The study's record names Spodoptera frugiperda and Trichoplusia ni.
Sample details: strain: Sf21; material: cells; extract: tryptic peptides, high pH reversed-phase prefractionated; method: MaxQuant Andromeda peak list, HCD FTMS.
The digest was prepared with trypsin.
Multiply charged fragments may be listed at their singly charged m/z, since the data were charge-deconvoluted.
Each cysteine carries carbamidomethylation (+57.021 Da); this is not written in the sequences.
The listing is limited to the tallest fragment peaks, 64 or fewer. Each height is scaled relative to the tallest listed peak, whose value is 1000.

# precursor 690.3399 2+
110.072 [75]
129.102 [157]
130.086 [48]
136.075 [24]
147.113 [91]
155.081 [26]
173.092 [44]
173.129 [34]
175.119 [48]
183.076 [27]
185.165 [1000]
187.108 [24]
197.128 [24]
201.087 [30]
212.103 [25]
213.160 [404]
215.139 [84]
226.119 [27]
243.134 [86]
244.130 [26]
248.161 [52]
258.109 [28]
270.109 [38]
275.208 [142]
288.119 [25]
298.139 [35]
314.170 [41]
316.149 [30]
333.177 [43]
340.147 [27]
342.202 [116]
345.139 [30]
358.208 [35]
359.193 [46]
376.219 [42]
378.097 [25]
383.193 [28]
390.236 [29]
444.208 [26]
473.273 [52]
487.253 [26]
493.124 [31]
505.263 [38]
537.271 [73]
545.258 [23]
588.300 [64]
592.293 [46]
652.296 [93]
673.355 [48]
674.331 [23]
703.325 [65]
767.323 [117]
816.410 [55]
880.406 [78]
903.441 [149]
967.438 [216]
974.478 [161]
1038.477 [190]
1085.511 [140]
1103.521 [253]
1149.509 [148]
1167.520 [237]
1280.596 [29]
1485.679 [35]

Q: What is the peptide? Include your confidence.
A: VIEASLDDM[Oxidation]DKK
Match confidence: 0.99
Other possibilities: none

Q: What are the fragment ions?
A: 185.165 = a2, 213.160 = b2, 1103.521 = y10-CH4SO, 1167.520 = y10, 967.438 = y8, 1038.477 = y9, 974.478 = y9-CH4SO, 129.102 = y1-H2O, 903.441 = y8-CH4SO, 1149.509 = y10-H2O, 275.208 = y2, 767.323 = y6, 342.202 = b3, 652.296 = y5, 147.113 = y1, 243.134 = int(IE), 215.139 = int(IE-CO), 880.406 = y7, 537.271 = y4, 703.325 = y6-CH4SO, 588.300 = y5-CH4SO, 816.410 = y7-CH4SO, 473.273 = y4-CH4SO, 130.086 = y1-NH3, 173.092 = int(EA-CO), 314.170 = int(IEA), 270.109 = int(EAS-H2O), 298.139 = int(SLD-H2O), 493.124 = int(DDM[Oxidation]D), 316.149 = int(SLD), 201.087 = int(EA), 390.236 = y3, 1280.596 = y11, 183.076 = int(EA-H2O), 244.130 = int(DK), 378.097 = int(DDM[Oxidation]), 288.119 = int(EAS)

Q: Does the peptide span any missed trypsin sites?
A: 1, namely after K11.

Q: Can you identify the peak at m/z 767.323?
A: The annotation at m/z 767.323 is y6, which stands for the last 6 residues (DDMDKK), charge 1+.

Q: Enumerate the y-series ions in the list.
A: y1, y2, y3, y4, y5, y6, y7, y8, y9, y10 and y11.

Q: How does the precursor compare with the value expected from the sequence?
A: +0.2 ppm, based on a calculated m/z of 690.3398.